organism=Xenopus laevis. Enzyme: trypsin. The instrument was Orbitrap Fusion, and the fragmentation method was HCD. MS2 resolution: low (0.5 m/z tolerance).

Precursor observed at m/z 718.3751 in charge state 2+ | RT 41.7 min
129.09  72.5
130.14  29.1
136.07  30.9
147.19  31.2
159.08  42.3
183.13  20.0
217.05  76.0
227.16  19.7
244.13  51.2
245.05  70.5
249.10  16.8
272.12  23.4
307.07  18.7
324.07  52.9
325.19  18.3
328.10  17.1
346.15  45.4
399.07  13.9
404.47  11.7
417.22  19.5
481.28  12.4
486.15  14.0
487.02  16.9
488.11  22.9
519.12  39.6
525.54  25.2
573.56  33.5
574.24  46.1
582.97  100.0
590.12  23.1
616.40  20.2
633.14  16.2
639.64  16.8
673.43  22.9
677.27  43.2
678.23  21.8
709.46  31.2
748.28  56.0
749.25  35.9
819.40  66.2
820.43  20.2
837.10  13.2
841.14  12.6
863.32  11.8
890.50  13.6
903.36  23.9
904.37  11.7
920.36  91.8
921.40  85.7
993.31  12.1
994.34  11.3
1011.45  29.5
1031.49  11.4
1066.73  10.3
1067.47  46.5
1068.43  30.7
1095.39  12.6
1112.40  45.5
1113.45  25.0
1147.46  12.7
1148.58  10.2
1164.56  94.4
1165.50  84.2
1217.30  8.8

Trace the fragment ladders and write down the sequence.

The uncharged mass of the precursor at m/z 718.3751 (2+) is 1434.736 Da.

y series from the C-terminal end, starting value H2O + H+ (19.018):
y1 147.19: +128.17 = K/Q
y ion 519.12: +371.93 = a gap consistent with W + W
y ion 590.12: +71.00 = A
y ion 677.27: +87.15 = S
y ion 748.28: +71.01 = A
y ion 819.40: +71.12 = A
y ion 920.36: +100.96 = T
y ion 1067.47: +147.11 = F
y ion 1164.56: +97.09 = P
Interval from the last y ion to the full peptide (MH+): 271.18 = a gap that fits D + R (order open)

We read the b series from the N-terminus, starting from a proton (1.007):
b2 159.08: +158.07 = a gap that fits A + S, or G + T (order open)
b3 272.12: +113.04 = L/I

So far the sequence reads <158.07>LPFTAASA<371.93>(K/Q), with masses in place of the unread parts. L = Leu or Ile.

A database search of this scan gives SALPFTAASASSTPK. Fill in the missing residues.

SA accounts for the 158.07 gap (calc. 158.069).
SSTP accounts for the 371.93 gap (calc. 372.164).
Total: 1434.735 Da calculated, 1434.736 Da from the precursor.

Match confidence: 99%
Ion assignments: 129.09: y1-H2O | 147.19: y1 | 159.08: b2 | 227.16: y2-NH3 | 244.13: y2 or a3 | 272.12: b3 | 328.10: y3-NH3 | 519.12: y5 | 582.97: y12++ | 590.12: y6 | 677.27: y7 | 678.23: y7 iso1 | 709.46: p-H2O++ | 748.28: y8 | 819.40: y9 | 820.43: y9 iso1 | 903.36: y10-NH3 | 904.37: y10-NH3 iso1 | 920.36: y10 | 1067.47: y11 | 1068.43: y11 iso1 | 1164.56: y12 | 1165.50: y12 iso1